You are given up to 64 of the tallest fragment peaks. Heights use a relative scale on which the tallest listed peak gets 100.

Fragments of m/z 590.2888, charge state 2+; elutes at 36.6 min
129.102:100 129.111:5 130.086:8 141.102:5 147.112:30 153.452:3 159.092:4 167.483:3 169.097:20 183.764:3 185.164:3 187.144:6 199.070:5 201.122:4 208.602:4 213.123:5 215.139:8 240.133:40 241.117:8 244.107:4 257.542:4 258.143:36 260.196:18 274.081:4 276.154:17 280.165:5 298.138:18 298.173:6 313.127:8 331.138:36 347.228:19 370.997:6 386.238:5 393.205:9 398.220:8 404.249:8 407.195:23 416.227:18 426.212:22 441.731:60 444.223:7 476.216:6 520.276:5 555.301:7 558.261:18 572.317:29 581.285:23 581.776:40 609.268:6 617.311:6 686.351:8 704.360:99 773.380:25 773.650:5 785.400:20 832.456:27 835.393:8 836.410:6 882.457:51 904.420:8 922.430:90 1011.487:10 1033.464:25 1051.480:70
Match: KESMPSLMEK
Probability correct: 0.99
PTMs: none | Calculated monoisotopic mass: 1178.5675 Da | Share of listed intensity explained: 57% | Stretches of unproven order: P5-S6
Assignments: 147.112 (y1) | 276.154 (y2) | 407.195 (y3) | 520.276 (y4) | 704.360 (y6) | 835.393 (y7) | 922.430 (y8) | 1051.480 (y9) | 258.143 (b2) | 476.216 (b4) | 773.380 (b7) | 904.420 (b8) | 1033.464 (b9) | 129.102 (y1-H2O) | 130.086 (y1-NH3) | 686.351 (y6-H2O) | 240.133 (b2-H2O) | 241.117 (b2-NH3) | 581.285 (parent-H2O²⁺) | 581.776 (parent-NH3²⁺) | 201.122 (int(SL)) | 280.165 (int(PSL-H2O)) | 298.173 (int(PSL))

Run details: Biological source: Homo sapiens. Cleaved with trypsin. Fragmentation method: HCD.